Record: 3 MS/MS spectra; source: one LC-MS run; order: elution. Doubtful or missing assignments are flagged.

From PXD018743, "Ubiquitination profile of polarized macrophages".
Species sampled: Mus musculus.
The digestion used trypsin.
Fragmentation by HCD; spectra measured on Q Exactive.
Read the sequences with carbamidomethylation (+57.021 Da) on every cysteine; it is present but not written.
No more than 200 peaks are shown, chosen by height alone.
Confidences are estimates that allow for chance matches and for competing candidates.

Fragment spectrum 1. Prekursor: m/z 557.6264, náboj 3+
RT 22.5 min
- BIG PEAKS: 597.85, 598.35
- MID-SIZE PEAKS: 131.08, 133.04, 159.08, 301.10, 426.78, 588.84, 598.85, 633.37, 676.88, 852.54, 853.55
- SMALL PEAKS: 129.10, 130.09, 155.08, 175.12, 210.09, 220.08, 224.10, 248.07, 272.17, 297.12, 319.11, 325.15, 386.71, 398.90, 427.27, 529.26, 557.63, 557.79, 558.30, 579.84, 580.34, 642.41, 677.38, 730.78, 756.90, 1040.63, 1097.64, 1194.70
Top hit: ASCSAPGSTPLK(gg)KPR - tentative; else ASCSAPGSTPLKK(gg)PR - tentative
Positional isomers that this scan does not fully resolve.
Source protein: Immediate early response gene 5 protein (Ier5, O89113)
Annotated peaks, taking the likeliest candidate: 131.08 is a2, 133.04 is immonium C(cam), 155.08 is PG internal, 159.08 is b2, 175.12 is y1, 220.08 is SC-CO internal, 248.07 is SC internal, 272.17 is y2, 301.10 is b3-H2O, 319.11 is b3, 426.78 is y6++, 427.27 is y6++ isotope, 588.84 is y10-H2O++, 597.85 is y10++, 598.35 is y10++ isotope, 598.85 is y10++ 2nd isotope, 633.37 is y11++, 642.41 is y4, 676.88 is y12++, 677.38 is y12++ isotope, 756.90 is y13++, 852.54 is y6, 853.55 is y6 isotope, 1040.63 is y8, 1097.64 is y9, 1194.70 is y10

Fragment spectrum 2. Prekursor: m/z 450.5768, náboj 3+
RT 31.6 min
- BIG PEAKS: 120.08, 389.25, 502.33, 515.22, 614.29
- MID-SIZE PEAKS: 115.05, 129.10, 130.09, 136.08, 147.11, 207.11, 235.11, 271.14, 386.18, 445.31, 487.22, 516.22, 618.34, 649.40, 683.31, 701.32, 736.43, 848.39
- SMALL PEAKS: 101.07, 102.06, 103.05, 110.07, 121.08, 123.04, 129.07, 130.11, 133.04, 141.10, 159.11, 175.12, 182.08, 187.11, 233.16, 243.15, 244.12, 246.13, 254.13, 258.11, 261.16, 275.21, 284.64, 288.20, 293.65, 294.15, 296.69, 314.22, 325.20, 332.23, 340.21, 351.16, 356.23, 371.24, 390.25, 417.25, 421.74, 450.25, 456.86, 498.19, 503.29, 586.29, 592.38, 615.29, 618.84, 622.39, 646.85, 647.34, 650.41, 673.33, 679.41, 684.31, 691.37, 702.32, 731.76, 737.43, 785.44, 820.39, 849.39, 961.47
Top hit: NRDEVSFIK(gg)K - firm
Mods: a diglycine remnant of ubiquitin on K9
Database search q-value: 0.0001
Source protein: U11/U12 small nuclear ribonucleoprotein 25 kDa protein (Snrnp25, Q8VIK1)
Annotated peaks: 102.06 is immonium E, 120.08 is immonium F, 121.08 is immonium F isotope, 129.10 is y1-H2O, 130.09 is y1-NH3, 130.11 is y1-H2O isotope, 147.11 is y1, 159.11 is VS-CO internal, 187.11 is VS internal, 207.11 is SF-CO internal, 233.16 is FI-CO internal, 235.11 is SF internal, 254.13 is b2-NH3, 258.11 is b4++, 261.16 is FI internal, 325.20 is y4++, 351.16 is b6++, 356.23 is IK(gg) internal, 371.24 is y2-H2O, 386.18 is b3, 389.25 is y2, 390.25 is y2 isotope, 487.22 is a4, 498.19 is b4-NH3, 502.33 is y3, 515.22 is b4, 516.22 is b4 isotope, 586.29 is a5, 614.29 is b5, 615.29 is b5 isotope, 618.34 is y9++, 618.84 is y9++ isotope, 649.40 is y4, 650.41 is y4 isotope, 673.33 is a6, 683.31 is b6-H2O, 684.31 is b6-H2O isotope, 701.32 is b6, 702.32 is b6 isotope, 736.43 is y5, 737.43 is y5 isotope, 820.39 is a7, 848.39 is b7, 849.39 is b7 isotope, 961.47 is b8

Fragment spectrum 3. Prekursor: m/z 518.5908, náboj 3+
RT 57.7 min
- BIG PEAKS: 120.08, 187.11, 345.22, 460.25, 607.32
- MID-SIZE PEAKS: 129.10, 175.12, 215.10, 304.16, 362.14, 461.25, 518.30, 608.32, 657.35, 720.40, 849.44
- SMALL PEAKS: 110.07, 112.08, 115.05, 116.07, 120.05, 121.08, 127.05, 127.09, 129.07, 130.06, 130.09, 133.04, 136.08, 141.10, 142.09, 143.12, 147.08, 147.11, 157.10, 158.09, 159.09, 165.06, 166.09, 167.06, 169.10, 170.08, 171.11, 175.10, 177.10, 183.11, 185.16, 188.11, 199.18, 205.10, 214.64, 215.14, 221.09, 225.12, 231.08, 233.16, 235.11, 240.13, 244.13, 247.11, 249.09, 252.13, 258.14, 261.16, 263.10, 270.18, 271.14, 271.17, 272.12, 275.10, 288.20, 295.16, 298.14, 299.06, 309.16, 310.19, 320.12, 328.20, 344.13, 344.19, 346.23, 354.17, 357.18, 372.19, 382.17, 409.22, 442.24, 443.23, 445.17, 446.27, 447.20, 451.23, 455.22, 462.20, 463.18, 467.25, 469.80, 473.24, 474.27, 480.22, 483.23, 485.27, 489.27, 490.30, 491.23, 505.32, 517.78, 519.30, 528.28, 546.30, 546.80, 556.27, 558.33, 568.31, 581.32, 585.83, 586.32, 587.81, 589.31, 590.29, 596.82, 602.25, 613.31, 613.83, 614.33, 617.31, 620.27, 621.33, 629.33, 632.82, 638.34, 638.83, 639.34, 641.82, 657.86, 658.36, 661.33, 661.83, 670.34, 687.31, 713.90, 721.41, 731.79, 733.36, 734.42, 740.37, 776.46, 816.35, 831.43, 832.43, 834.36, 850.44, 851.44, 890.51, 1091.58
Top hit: DVM(ox)TK(gg)ELFDGLR - firm
Mods: oxidation on M3 and a diglycine remnant of ubiquitin on K5
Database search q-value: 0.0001
Source protein: E3 ubiquitin-protein ligase RNF213 (Rnf213, E9Q555)
Annotated peaks: 120.08 is immonium F, 121.08 is immonium F isotope, 143.12 is GL-CO internal, 158.09 is y1-NH3, 171.11 is GL internal, 175.12 is y1, 187.11 is a2, 188.11 is a2 isotope, 215.10 is b2, 221.09 is M(ox)T-CO internal, 231.08 is M(ox)T-H2O internal, 233.16 is LF-CO internal, 235.11 is FD-CO internal, 247.11 is VM(ox) internal, 249.09 is M(ox)T internal, 261.16 is LF internal, 263.10 is FD internal, 271.17 is y2-NH3, 288.20 is y2, 295.16 is y5-H2O++, 298.14 is b3-CH4SO, 304.16 is y5++, 320.12 is FDG internal, 328.20 is y3-NH3, 344.13 is b3-H2O, 344.19 is TK(gg) internal, 345.22 is y3, 346.23 is y3 isotope, 354.17 is K(gg)E-H2O internal, 362.14 is b3, 372.19 is K(gg)E internal, 442.24 is y4-H2O, 443.23 is y4-NH3, 445.17 is b4-H2O, 455.22 is TK(gg)E-H2O internal, 460.25 is y4, 461.25 is y4 isotope, 463.18 is b4, 473.24 is TK(gg)E internal, 485.27 is K(gg)EL internal, 491.23 is M(ox)TK(gg) internal, 546.30 is y8++, 546.80 is y8++ isotope, 586.32 is TK(gg)EL internal, 587.81 is y9-H2O++, 589.31 is y5-H2O, 590.29 is y5-NH3, 596.82 is y9++, 607.32 is y5, 608.32 is y5 isotope, 620.27 is M(ox)TK(gg)E internal, 638.34 is y10-CH4SO++, 661.33 is y10-H2O++, 661.83 is y10-H2O++ isotope, 670.34 is y10++, 687.31 is b5-H2O, 720.40 is y6, 721.41 is y6 isotope, 816.35 is b6-H2O, 831.43 is y7-H2O, 834.36 is b6, 849.44 is y7, 1091.58 is y8